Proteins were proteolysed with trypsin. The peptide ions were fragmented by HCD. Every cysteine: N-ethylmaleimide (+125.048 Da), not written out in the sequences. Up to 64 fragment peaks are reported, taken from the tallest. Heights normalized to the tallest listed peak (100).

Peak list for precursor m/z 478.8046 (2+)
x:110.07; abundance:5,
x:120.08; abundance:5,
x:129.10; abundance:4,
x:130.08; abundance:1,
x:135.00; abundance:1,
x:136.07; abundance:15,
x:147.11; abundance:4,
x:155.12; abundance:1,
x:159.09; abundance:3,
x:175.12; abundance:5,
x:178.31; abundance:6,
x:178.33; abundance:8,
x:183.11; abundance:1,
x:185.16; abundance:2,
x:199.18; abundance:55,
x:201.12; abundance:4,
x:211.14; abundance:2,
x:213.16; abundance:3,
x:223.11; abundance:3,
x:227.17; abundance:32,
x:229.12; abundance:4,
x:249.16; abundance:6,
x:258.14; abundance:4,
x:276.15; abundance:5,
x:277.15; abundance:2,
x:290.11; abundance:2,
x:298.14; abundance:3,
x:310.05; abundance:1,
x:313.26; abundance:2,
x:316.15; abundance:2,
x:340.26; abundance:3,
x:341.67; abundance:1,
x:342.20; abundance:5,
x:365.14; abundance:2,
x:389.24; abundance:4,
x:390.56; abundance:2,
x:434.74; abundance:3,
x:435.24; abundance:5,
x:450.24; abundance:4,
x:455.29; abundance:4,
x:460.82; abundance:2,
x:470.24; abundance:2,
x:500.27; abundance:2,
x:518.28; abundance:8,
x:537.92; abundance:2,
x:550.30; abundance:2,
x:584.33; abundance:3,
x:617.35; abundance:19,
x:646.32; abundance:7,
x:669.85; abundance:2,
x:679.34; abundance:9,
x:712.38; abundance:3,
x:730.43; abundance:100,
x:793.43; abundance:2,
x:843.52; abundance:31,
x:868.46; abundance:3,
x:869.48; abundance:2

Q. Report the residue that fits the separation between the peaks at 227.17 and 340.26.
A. The residue matching the gap of 113.09 is leucine or isoleucine (L/I), residue mass 113.08.

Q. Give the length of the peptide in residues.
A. Residue count: 8.

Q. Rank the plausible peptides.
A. ILLVELEK, confident, 99%

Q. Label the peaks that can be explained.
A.
- 147.11: y1
- 276.15: y2
- 389.24: y3
- 518.28: y4
- 617.35: y5
- 730.43: y6
- 843.52: y7
- 227.17: b2
- 340.26: b3
- 129.10: y1-H2O
- 130.08: y1-NH3
- 258.14: y2-H2O
- 500.27: y4-H2O
- 199.18: a2
- 185.16: internal LV-CO
- 201.12: internal VE-CO
- 213.16: internal LV
- 229.12: internal VE
- 342.20: internal LVE
- 455.29: internal LLVE

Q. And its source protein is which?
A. Multifunctional beta-oxidation protein (Rt10032_c25g6750, A0A511KQV6, Rhodotorula toruloides), residues 326 to 333; number of other genes with the same peptide: 2.

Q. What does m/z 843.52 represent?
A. For m/z 843.52, the assignment is y7: the last 7 residues (LLVELEK), charge 1+.

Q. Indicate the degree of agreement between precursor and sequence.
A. The calculated m/z equals 478.8050; accordingly, the error equals -0.8 ppm.

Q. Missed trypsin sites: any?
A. Missed sites: 0.